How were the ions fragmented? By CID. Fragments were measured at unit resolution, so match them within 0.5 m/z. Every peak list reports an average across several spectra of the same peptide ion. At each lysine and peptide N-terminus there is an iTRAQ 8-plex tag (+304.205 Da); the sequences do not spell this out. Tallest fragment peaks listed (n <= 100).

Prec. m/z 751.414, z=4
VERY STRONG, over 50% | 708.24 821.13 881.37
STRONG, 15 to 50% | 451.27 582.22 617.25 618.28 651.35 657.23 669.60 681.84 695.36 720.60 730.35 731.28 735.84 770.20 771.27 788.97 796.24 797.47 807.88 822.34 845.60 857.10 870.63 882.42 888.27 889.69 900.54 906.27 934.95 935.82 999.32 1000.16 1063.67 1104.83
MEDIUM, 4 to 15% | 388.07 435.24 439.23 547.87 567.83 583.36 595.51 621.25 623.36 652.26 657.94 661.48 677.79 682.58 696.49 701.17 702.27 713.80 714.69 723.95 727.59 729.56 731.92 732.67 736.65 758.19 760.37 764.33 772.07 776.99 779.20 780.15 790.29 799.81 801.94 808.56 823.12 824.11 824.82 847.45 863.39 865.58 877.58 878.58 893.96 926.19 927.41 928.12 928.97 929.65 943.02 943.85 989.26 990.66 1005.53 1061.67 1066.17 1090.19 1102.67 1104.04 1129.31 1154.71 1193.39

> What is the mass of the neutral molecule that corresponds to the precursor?
Neutral mass = 4 × (m/z − 1.00728) = 3001.627 Da.

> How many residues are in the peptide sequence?
Residues: 20.

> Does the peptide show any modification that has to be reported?
Yes, this peptide carries oxidation on M18.

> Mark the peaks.
435.24 y3 | 582.22 y4 | 695.36 y5 | 881.37 y7 | 821.13 y11 2+ | 870.63 y12 2+ | 934.95 y13 2+ | 999.32 y14 2+ | 1063.67 y15 2+ | 764.33 b4 | 877.58 b5 | 1005.53 b6 | 731.28 b10 2+ | 788.97 b11 2+ | 845.60 b12 2+ | 1061.67 b13 2+ | 1090.19 b14 2+ | 1154.71 b15 2+ | 863.39 y7-H2O | 990.66 y14-H2O 2+ | 583.36 y4 iso1 | 696.49 y5 iso1 | 882.42 y7 iso1

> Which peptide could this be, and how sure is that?
TTEQLQEEVVDLKGELFM(ox)LR (prob. 99%)

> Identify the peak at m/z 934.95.
The peak at m/z 934.95 comes from y13 2+, that is, the last 13 residues (EVVDLKGELFMLR), charge 2+.

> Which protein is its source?
Large ribosomal subunit protein uL29c (RPL29, Q9FJP3), residues 74 to 93.

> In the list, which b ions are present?
b4, b5, b6, b10, b11, b12, b13, b14 and b15.